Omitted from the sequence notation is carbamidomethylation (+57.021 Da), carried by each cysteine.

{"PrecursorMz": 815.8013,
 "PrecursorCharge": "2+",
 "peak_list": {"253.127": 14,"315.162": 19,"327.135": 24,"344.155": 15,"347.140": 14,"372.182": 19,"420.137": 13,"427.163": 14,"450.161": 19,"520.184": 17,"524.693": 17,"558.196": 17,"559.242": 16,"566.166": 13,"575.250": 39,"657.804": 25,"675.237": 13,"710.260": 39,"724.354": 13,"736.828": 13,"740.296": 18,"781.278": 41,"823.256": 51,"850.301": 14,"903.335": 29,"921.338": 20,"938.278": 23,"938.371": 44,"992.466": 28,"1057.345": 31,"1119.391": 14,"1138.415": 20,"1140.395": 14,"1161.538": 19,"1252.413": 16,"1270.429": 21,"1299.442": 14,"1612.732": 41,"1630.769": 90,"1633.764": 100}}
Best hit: NTVMECDACGMQQS - 0.90
Modified residues: only the fixed ones
Precursor mass error: -0.7 ppm
Bonds covered: 5 of 13
From protein: Cartilage oligomeric matrix protein (COMP, P49747)
Position in protein: 64-77
Species: Homo sapiens
Observed mass: 1629.588 Da
Peptide ends: one end was not made by the enzyme
Peaks accounted for: 710.260 -> y6, 315.162 -> b3, 575.250 -> b5, 850.301 -> b7, 921.338 -> b8, 1138.415 -> b10, 344.155 -> y3-H2O, 903.335 -> b8-H2O, 1252.413 -> b11-NH3, 420.137 -> internal ACGM, 520.184 -> internal VMEC

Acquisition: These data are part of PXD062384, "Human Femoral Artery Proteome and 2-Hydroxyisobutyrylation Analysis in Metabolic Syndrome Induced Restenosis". Sampled organism(s): Homo sapiens. Digestion of the proteins employed trypsin. Acquired on timsTOF Pro. Multiply charged fragments may be listed at their singly charged m/z, since the data were charge-deconvoluted.